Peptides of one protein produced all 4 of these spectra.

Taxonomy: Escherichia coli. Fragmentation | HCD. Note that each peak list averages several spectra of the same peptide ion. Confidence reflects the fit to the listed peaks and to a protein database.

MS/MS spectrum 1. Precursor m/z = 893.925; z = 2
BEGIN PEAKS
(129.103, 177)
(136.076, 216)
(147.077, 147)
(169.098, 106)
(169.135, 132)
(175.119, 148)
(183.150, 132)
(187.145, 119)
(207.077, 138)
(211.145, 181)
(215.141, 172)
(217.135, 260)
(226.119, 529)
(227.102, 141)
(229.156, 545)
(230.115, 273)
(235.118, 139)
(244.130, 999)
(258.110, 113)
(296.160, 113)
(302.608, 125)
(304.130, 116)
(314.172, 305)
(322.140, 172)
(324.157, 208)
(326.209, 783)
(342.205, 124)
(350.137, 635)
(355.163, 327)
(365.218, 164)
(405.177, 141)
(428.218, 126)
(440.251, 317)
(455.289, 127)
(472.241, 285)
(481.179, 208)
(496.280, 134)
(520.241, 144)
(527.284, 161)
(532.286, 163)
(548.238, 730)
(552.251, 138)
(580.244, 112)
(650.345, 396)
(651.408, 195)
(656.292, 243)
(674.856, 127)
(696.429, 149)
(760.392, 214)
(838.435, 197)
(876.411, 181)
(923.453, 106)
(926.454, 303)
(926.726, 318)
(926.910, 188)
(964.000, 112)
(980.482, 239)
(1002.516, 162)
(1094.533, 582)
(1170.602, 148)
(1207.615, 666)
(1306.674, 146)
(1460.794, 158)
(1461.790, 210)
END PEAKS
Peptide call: AYDMVINGYEVGGGSVR
Confidence in the match: very strong
Other possibilities: -
Peak identities: int. GSV = 244.130; y12 = 1207.615; b3 = 350.137; y11 = 1094.533; int. GSV-H2O = 226.119; y10 = 980.482; imm Y = 136.076; y8 = 760.392; b4 = 481.179; a3 = 322.140; y6 = 532.286; y1 = 175.119; y13 = 1306.674; a5 = 552.251; b5 = 580.244; y9 = 923.453

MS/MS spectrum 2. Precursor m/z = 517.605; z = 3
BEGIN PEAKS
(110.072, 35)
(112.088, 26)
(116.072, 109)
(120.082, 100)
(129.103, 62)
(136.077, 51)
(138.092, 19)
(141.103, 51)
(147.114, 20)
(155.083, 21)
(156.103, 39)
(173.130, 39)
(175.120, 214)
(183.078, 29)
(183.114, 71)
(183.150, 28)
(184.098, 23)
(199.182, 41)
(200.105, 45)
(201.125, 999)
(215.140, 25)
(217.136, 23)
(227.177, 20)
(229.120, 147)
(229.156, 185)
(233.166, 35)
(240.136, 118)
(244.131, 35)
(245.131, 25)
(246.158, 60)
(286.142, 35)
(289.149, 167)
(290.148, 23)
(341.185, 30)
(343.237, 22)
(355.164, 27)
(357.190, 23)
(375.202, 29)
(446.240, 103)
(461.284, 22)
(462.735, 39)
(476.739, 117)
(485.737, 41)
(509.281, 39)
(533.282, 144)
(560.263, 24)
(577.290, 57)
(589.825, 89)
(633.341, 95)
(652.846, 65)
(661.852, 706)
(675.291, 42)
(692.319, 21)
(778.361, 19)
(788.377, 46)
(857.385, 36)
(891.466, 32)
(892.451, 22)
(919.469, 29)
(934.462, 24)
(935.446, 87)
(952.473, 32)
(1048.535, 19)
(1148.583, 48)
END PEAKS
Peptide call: DLGSLIFIDMRDR
Confidence in the match: very strong
Other possibilities: -
Peak identities: a2 = 201.125; y11++ = 661.852; y1 = 175.120; y4++ = 289.149; b2 = 229.120; y8++ = 533.282; y7++ = 476.739; imm F = 120.082; y10++ = 633.341; y9++ = 589.825; y7-NH3 = 935.446; y11-H2O++ = 652.846; y4 = 577.290; y6-NH3 = 788.377; y5-NH3 = 675.291; int. LI-CO = 199.182; b3 = 286.142; y7 = 952.473; b4-H2O = 355.164; imm R-NH3 = 112.088; y4-NH3 = 560.263; y7-H2O = 934.462; y2 = 290.148; int. SLIF = 461.284; y5 = 692.319; int. LI = 227.177; y8-NH3 = 1048.535

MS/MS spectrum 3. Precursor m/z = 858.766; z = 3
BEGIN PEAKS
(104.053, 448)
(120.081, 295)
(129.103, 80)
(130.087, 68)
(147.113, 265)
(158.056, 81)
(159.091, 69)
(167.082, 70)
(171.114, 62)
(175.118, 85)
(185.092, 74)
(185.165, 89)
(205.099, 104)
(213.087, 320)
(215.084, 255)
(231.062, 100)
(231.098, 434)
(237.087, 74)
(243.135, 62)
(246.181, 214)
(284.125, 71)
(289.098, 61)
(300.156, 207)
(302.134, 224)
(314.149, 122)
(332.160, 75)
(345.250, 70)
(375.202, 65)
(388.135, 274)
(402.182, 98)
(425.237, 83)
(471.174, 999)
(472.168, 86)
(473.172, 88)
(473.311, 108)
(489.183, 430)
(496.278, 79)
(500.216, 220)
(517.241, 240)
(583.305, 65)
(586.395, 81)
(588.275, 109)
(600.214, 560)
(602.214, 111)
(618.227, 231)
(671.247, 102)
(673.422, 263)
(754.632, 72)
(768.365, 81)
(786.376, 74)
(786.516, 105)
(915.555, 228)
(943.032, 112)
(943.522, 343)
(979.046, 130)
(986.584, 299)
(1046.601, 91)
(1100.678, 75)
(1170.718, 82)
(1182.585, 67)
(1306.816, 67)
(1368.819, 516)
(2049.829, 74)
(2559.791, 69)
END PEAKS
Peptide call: C[Pyro-carbamidomethyl]LMTEAPSFAN[Deamidated]PTALAELSIQVVK
Confidence in the match: very strong
Other possibilities: -
Peak identities: b4-H2O = 471.174; b5-H2O = 600.214; y13 = 1368.819; imm M = 104.053; int. TE = 231.098; b4 = 489.183; y18++ = 943.522; int. N[Deamidated]P = 213.087; y9 = 986.584; imm F = 120.081; b3 = 388.135; y1 = 147.113; y6 = 673.422; b5 = 618.227; y8 = 915.555; int. TEA = 302.134; y2 = 246.181; y19++ = 979.046; int. PSF-H2O = 314.149; y4 = 473.311; y7 = 786.516; b6-H2O = 671.247; y11 = 1170.718; y5 = 586.395; y1-H2O = 129.103; int. PSF = 332.160; int. PS = 185.092; int. AN[Deamidated]P = 284.125; y3 = 345.250; int. PS-H2O = 167.082; y1-NH3 = 130.087; int. PTALAE = 583.305; int. EL = 243.135

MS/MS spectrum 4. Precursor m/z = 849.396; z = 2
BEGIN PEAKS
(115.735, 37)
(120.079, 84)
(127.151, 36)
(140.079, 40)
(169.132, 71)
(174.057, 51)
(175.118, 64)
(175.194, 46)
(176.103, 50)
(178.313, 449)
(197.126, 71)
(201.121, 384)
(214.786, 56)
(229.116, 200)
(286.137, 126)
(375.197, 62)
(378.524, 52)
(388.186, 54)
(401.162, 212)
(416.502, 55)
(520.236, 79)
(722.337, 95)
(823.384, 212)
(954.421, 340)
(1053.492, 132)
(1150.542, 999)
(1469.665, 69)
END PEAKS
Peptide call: DLGDFPVMTFAEAER
Confidence in the match: very strong
Other possibilities: -
Peak identities: y10 = 1150.542; a2 = 201.121; y8 = 954.421; y7 = 823.384; b4 = 401.162; b2 = 229.116; y9 = 1053.492; b3 = 286.137; y6 = 722.337; imm F = 120.079; int. PV = 197.126; int. PV-CO = 169.132; y13 = 1469.665; y1 = 175.118; y3 = 375.197

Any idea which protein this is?
Aspartate--tRNA ligase (aspS, P21889).

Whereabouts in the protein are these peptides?
DLGSLIFIDMRDR (29-41), DLGDFPVMTFAEAER (263-277), AYDMVINGYEVGGGSVR (473-489), CLMTEAPSFANPTALAELSIQVVK (562-585).

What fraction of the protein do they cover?
A total of 69 of 590 residues (12%).